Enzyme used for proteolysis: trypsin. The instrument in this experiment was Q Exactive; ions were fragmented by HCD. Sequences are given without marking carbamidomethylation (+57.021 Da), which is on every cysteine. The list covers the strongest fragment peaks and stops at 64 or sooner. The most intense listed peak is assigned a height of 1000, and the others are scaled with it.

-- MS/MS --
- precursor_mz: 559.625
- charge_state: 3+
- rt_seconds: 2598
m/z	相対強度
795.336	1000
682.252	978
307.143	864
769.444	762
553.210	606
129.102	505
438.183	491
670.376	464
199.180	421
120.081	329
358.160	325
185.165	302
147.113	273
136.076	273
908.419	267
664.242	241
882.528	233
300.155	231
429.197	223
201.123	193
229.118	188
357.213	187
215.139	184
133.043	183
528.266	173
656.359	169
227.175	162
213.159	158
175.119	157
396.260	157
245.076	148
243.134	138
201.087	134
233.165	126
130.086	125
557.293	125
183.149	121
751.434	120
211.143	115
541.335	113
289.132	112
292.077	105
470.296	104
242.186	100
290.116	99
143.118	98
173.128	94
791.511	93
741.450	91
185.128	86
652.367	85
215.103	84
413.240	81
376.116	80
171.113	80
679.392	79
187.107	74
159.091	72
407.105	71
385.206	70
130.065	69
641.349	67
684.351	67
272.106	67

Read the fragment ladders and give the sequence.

The precursor at m/z 559.625 with charge 3+ has a neutral mass of 1675.853 Da.

y ions read from the C-terminal end; the starting point is water plus a proton (19.018):
y1 147.113: +128.095 = K
y2 307.143: +160.030 = C(+57.02)
y3 438.183: +131.040 = M
y4 553.210: +115.027 = D
y5 682.252: +129.042 = E
y6 795.336: +113.084 = L/I
y7 908.419: +113.083 = L/I
Remaining mass between the last y ion and MH+: 768.44 = an open gap

b series, read from the N-terminus, beginning at a proton (1.007):
b2 242.186: +241.179 = a gap that could be K + L/I
b3 357.213: +115.027 = D
b4 470.296: +113.083 = L/I
b5 541.335: +71.039 = A
b6 670.376: +129.041 = E
b7 769.444: +99.068 = V
b8 882.528: +113.084 = L/I

Reading, N- to C-terminus: [241.179 Da]DLAEVLLEDMCK (unresolved stretches are given as masses). L = Leu or Ile.

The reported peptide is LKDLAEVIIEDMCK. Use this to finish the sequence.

241.179 Da is LK, whose residues add up to 241.179.
Total: 1675.852 Da calculated, 1675.853 Da from the precursor.

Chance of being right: 0.99
Assignments: 129.10: y1-H2O | 130.09: y1-NH3 | 133.04: immonium C(cam) | 147.11: y1 | 185.13: int(LA) | 185.17: int(VI-CO) | 199.18: int(II-CO) | 201.09: int(AE) | 201.12: int(DL-CO) | 213.16: int(VI) | 215.14: int(IE-CO) | 227.18: int(II) | 229.12: int(DL) | 242.19: b2 | 243.13: int(IE) | 245.08: int(ED) | 289.13: y2-H2O | 290.12: y2-NH3 | 292.08: int(MC) | 300.16: int(DLA) | 307.14: y2 | 357.21: b3 | 358.16: int(IED) | 376.12: int(EDM) | 407.11: int(DMC) | 413.24: int(LAEV) | 429.20: int(DLAE) | 438.18: y3 | 470.30: b4 | 541.34: b5 | 553.21: y4 | 652.37: b6-H2O | 664.24: y5-H2O | 670.38: b6 | 682.25: y5 | 741.45: a7 | 751.43: b7-H2O | 769.44: b7 | 795.34: y6 | 882.53: b8 | 908.42: y7